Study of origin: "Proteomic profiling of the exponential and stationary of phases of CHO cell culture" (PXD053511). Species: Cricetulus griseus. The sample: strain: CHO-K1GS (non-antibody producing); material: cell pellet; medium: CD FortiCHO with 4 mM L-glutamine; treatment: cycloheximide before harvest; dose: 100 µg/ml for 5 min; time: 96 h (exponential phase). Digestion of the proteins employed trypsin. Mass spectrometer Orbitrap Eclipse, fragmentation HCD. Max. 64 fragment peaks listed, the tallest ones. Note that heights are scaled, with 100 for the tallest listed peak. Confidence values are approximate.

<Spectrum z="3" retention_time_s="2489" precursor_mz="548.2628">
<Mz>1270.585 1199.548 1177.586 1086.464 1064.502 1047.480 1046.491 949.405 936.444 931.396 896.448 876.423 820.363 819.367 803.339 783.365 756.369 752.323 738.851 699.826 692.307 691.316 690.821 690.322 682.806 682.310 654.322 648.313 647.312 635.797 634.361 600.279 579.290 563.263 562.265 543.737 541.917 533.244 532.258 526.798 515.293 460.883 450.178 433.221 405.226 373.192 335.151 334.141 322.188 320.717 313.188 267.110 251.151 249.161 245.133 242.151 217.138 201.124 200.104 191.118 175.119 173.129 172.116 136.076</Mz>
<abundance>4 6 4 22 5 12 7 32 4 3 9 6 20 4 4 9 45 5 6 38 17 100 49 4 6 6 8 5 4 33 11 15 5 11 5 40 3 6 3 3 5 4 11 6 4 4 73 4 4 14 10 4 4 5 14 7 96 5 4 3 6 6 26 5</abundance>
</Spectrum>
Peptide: MLQALHEQEIDC(+57.02)R
Assignment confidence: 0.99
Modified residues: carbamidomethylation on C12
Elemental formula: C67H111N21O23S2
Matched intensity: 75%
Backbone bonds with an ion: 12 of 12
Measured neutral mass: 1641.767 Da
Annotated peaks: 175.12: y(1) | 335.15: y(2) | 450.18: y(3) | 563.26: y(4) | 692.31: y(5) | 820.36: y(6) | 949.41: y(7) | 1086.46: y(8) | 543.74: y(8) 2+ | 1199.55: y(9) | 600.28: y(9) 2+ | 1270.59: y(10) | 635.80: y(10) 2+ | 699.83: y(11) 2+ | 756.37: y(12) 2+ | 245.13: b(2) | 373.19: b(3) | 803.34: y(6)-NH3 | 931.40: y(7)-H2O | 690.82: y(11)-H2O 2+ | 691.32: y(11)-NH3 2+ | 217.14: a(2) | 200.10: int QA | 242.15: int LQ | 251.15: int LH | 267.11: int HE | 313.19: int LQA | 322.19: int ALH